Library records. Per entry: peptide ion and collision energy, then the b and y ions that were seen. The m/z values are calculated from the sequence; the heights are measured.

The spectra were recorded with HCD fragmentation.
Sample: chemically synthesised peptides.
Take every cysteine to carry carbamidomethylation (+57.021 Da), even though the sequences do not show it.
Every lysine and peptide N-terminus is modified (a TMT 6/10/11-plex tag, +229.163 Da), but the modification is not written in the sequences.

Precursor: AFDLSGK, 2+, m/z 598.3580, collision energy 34
peak_mz 301.207; y 460; annotation b1
peak_mz 376.276; y 100; annotation y1
peak_mz 433.297; y 200; annotation y2
peak_mz 448.276; y 160; annotation b2
peak_mz 520.329; y 290; annotation y3
peak_mz 563.303; y 999; annotation b3
peak_mz 633.413; y 729; annotation y4
peak_mz 676.387; y 140; annotation b4
peak_mz 748.440; y 150; annotation y5
peak_mz 763.419; y 80; annotation b5
peak_mz 820.440; y 30; annotation b6
peak_mz 895.509; y 180; annotation y6

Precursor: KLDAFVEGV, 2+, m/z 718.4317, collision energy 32
peak_mz 118.086; y 30; annotation y1
peak_mz 175.108; y 40; annotation y2
peak_mz 304.150; y 30; annotation y3
peak_mz 403.219; y 10; annotation y4
peak_mz 443.792; y 180; annotation b4²⁺
peak_mz 517.326; y 719; annotation b5²⁺
peak_mz 566.860; y 739; annotation b6²⁺
peak_mz 587.428; y 30; annotation b1
peak_mz 631.381; y 999; annotation b7²⁺
peak_mz 659.892; y 350; annotation b8²⁺
peak_mz 700.512; y 10; annotation b2
peak_mz 815.539; y 50; annotation b3
peak_mz 886.576; y 40; annotation b4
peak_mz 1033.645; y 90; annotation b5
peak_mz 1132.713; y 70; annotation b6
peak_mz 1261.756; y 20; annotation b7

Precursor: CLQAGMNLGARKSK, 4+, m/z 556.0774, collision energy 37
peak_mz 349.906; y 36; annotation y5³⁺
peak_mz 368.913; y 48; annotation y6³⁺
peak_mz 376.276; y 369; annotation y1
peak_mz 390.201; y 619; annotation b1
peak_mz 406.608; y 119; annotation y7³⁺
peak_mz 410.786; y 178; annotation y3²⁺
peak_mz 444.622; y 59; annotation y8³⁺
peak_mz 463.308; y 238; annotation y2
peak_mz 488.302; y 178; annotation y9³⁺
peak_mz 488.837; y 36; annotation y4²⁺
peak_mz 503.285; y 571; annotation b2
peak_mz 507.310; y 190; annotation y10³⁺
peak_mz 530.989; y 226; annotation y11³⁺
peak_mz 552.866; y 452; annotation y6²⁺
peak_mz 573.675; y 321; annotation y12³⁺
peak_mz 609.408; y 262; annotation y7²⁺
peak_mz 611.370; y 535; annotation y13³⁺
peak_mz 631.344; y 642; annotation b3
peak_mz 666.430; y 606; annotation y8²⁺
peak_mz 701.368; y 71; annotation b11²⁺
peak_mz 702.381; y 297; annotation b4
peak_mz 731.950; y 202; annotation y9²⁺
peak_mz 759.402; y 844; annotation b5
peak_mz 760.461; y 892; annotation y10²⁺
peak_mz 795.979; y 999; annotation y11²⁺
peak_mz 860.009; y 595; annotation y12²⁺
peak_mz 890.443; y 214; annotation b6
peak_mz 916.551; y 511; annotation y13²⁺
peak_mz 1004.485; y 202; annotation b7

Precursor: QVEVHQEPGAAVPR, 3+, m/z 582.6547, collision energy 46
peak_mz 175.119; y 100; annotation y1
peak_mz 272.172; y 210; annotation y2
peak_mz 334.198; y 10; annotation y7²⁺
peak_mz 358.229; y 360; annotation b1
peak_mz 371.240; y 30; annotation y3
peak_mz 411.737; y 60; annotation b5²⁺
peak_mz 442.277; y 50; annotation y4
peak_mz 457.297; y 280; annotation b2
peak_mz 475.766; y 30; annotation b6²⁺
peak_mz 513.314; y 40; annotation y5
peak_mz 540.288; y 20; annotation b7²⁺
peak_mz 570.336; y 130; annotation y6
peak_mz 586.340; y 999; annotation b3
peak_mz 667.389; y 390; annotation y7
peak_mz 685.408; y 380; annotation b4
peak_mz 796.431; y 40; annotation y8
peak_mz 822.467; y 30; annotation b5
peak_mz 924.490; y 30; annotation y9

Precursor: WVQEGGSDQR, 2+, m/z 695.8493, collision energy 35
peak_mz 175.119; y 130; annotation y1
peak_mz 303.178; y 999; annotation y2
peak_mz 416.250; y 240; annotation b1
peak_mz 515.318; y 160; annotation b2
peak_mz 562.258; y 10; annotation y5
peak_mz 619.279; y 100; annotation y6
peak_mz 643.377; y 110; annotation b3
peak_mz 748.322; y 30; annotation y7
peak_mz 772.419; y 80; annotation b4
peak_mz 829.441; y 30; annotation b5
peak_mz 876.381; y 50; annotation y8
peak_mz 886.462; y 30; annotation b6
peak_mz 973.494; y 20; annotation b7
peak_mz 975.449; y 70; annotation y9
peak_mz 1088.521; y 190; annotation b8
peak_mz 1216.580; y 20; annotation b9

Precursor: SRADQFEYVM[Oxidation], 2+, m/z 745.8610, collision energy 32
peak_mz 166.053; y 260; annotation y1
peak_mz 265.122; y 110; annotation y2
peak_mz 394.217; y 40; annotation b5²⁺
peak_mz 428.185; y 20; annotation y3
peak_mz 467.751; y 60; annotation b6²⁺
peak_mz 473.303; y 10; annotation b2
peak_mz 532.272; y 749; annotation b7²⁺
peak_mz 613.804; y 999; annotation b8²⁺
peak_mz 659.367; y 200; annotation b4
peak_mz 663.338; y 509; annotation b9²⁺
peak_mz 787.426; y 40; annotation b5
peak_mz 832.355; y 10; annotation y6
peak_mz 934.494; y 50; annotation b6
peak_mz 1063.537; y 410; annotation b7
peak_mz 1226.600; y 290; annotation b8
peak_mz 1325.669; y 90; annotation b9